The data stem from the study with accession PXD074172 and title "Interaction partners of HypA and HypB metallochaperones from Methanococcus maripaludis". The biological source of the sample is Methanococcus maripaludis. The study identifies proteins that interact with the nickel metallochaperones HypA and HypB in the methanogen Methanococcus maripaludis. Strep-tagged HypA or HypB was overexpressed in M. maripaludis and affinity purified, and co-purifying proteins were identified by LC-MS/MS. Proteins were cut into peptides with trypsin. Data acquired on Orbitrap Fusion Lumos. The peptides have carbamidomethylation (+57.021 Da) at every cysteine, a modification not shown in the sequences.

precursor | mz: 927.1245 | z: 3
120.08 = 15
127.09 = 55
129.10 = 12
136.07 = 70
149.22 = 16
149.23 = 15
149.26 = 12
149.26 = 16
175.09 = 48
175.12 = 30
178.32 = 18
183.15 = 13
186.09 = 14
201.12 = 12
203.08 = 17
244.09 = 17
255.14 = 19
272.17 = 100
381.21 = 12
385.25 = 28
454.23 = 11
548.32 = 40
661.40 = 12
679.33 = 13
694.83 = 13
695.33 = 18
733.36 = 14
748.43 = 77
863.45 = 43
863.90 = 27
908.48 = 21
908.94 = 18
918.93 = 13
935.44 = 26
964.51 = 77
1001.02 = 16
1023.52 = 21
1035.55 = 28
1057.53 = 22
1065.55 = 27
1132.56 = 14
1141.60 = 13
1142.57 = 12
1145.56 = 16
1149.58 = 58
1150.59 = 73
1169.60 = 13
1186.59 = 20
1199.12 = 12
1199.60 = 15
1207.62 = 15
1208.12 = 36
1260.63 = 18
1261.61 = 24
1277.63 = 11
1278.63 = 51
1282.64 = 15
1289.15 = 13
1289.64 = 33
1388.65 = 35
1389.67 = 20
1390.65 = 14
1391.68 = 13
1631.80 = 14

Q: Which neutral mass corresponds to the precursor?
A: 2778.352 Da. Working: subtract the proton mass 1.00728 from the m/z, then multiply by 3.

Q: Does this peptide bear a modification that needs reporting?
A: The answer is no.

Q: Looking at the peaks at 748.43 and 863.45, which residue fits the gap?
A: A gap of 115.02 fits aspartate (D), residue mass 115.03.

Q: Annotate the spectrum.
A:
mz,ion
175.12,y1
272.17,y2
385.25,y3
548.32,y4
661.40,y5
748.43,y6
863.45,y7
964.51,y8
1035.55,y9
1149.58,y10
1278.63,y11
1001.02,y17^2+
1207.62,y21^2+
1289.15,y22^2+
203.08,b2
935.44,b8
1145.56,b10
1388.65,b12
694.83,b12^2+
255.14,y2-NH3
1132.56,y10-NH3
1260.63,y11-H2O
1261.61,y11-NH3
1141.60,y20-NH3^2+
1199.12,y21-NH3^2+
863.90,b15-H2O^2+
175.09,a2
186.09,internal NA
201.12,internal SI
244.09,internal NE
454.23,internal PLNE
136.07,Imm-Y
695.33,b12^2+ 13C
1150.59,y10 13C
1208.12,y21^2+ 13C

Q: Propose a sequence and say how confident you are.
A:
* AMYDGIQRPLNEIENATDSIYIPR: 0.99